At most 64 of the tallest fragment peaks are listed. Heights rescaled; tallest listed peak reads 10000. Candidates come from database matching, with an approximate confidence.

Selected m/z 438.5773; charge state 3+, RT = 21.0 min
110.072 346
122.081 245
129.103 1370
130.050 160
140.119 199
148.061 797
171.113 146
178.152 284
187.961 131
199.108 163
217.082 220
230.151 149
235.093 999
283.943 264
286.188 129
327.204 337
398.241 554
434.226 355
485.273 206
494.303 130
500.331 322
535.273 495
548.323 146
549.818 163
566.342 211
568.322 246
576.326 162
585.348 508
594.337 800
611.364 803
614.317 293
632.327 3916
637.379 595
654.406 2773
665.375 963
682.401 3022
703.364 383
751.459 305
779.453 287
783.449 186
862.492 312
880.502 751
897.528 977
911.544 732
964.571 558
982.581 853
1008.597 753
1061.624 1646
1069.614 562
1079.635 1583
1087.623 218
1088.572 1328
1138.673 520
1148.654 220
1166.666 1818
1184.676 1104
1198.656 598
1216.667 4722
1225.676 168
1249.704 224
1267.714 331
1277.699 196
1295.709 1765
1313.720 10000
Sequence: PKRTQAPTKASE (confidence 0.98)
PTMs: none; Formula: C55H96N18O19; Calculated mass: 1312.7099 Da; Error: +0.1 ppm; Explained intensity: 76%; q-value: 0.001; Source protein: Large ribosomal subunit protein eL29 (RPL29, P47914); Measured neutral mass: 1312.710 Da; Stretches of unproven order: R3-Q5
Peak identities:
110.072 346 = ?
122.081 245 = ?
129.103 1370 = ?
130.050 160 = y(1)-18
140.119 199 = ?
148.061 797 = y(1)
171.113 146 = internal-PT-28
178.152 284 = ?
187.961 131 = ?
199.108 163 = internal-PT
217.082 220 = y(2)-18
230.151 149 = internal-TK
235.093 999 = y(2)
283.943 264 = ?
286.188 129 = ?
327.204 337 = internal-PTK
398.241 554 = internal-APTK
434.226 355 = y(4)
485.273 206 = internal-PTKAS
494.303 130 = ?
500.331 322 = ?
535.273 495 = y(5)
548.323 146 = ?
549.818 163 = ?
566.342 211 = ?
568.322 246 = ?
576.326 162 = ?
585.348 508 = ?
594.337 800 = b(5)-17
611.364 803 = b(5)
614.317 293 = y(6)-18
632.327 3916 = y(6)
637.379 595 = ?
654.406 2773 = a(6)
665.375 963 = b(6)-17
682.401 3022 = b(6)
703.364 383 = y(7)
751.459 305 = a(7)
779.453 287 = b(7)
783.449 186 = ?
862.492 312 = b(8)-18
880.502 751 = b(8)
897.528 977 = ?
911.544 732 = ?
964.571 558 = ?
982.581 853 = ?
1008.597 753 = b(9)
1061.624 1646 = b(10)-18
1069.614 562 = ?
1079.635 1583 = b(10)
1087.623 218 = ?
1088.572 1328 = y(10)
1138.673 520 = a(11)
1148.654 220 = b(11)-18
1166.666 1818 = b(11)
1184.676 1104 = ?
1198.656 598 = y(11)-18
1216.667 4722 = y(11)
1225.676 168 = ?
1249.704 224 = ?
1267.714 331 = ?
1277.699 196 = ?
1295.709 1765 = ?
1313.720 10000 = parent

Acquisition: The biological material was derived from Homo sapiens. Conditions of this sample: strain: HCT116; material: colon cancer cells. No protease was used to prepare these peptides. Instrument of acquisition: Orbitrap Fusion Lumos.